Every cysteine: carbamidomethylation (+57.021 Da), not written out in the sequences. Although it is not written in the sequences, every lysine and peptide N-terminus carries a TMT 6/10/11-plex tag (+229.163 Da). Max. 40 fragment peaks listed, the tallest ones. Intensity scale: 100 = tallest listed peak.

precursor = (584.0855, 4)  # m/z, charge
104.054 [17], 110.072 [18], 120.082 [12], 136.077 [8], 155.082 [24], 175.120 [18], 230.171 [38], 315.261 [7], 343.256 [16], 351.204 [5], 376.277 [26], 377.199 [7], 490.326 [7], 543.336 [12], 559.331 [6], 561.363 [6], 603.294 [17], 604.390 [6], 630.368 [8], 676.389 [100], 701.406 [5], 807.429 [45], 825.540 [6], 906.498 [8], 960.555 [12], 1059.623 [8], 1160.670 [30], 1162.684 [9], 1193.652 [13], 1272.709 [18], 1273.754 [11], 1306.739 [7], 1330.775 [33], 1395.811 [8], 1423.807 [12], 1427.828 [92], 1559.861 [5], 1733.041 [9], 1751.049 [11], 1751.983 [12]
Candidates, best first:
* IFADMVPGITVKPEAMR | 0.99
Mods: only the fixed ones; Formula: C100[13C]8H179N23[15N]2O27S2; Calculated mass: 2332.3053 Da; Precursor error: +3.3 ppm; Bond coverage: 14 of 16; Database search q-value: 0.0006; Protein: Argininosuccinate lyase (argH, Q0K7M0); Location: 349-365; Organism: Cupriavidus necator; Neutral mass: 2332.313 Da; Residues whose order the peaks leave open: P13-E14, A15-M16
Assigned peaks: 104.054 imm M; 120.082 imm F; 155.082 internal-PG; 175.120 y1; 230.171 whole tag; 315.261 a1; 343.256 b1; 377.199 y3; 490.326 b2; 561.363 b3; 603.294 y5; 676.389 b4; 807.429 b5; 825.540 internal-PGITVK; 906.498 b6; 960.555 y6; 1059.623 y7; 1160.670 y8; 1273.754 y9; 1330.775 y10; 1427.828 y11

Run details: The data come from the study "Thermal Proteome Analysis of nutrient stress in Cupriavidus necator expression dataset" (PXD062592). The sample comes from Cupriavidus necator H16. The sample: strain: H16; material: cells. The proteins had been digested by trypsin. For these measurements the instrument was Q Exactive. Note that fragments of known charge are reported as if singly charged.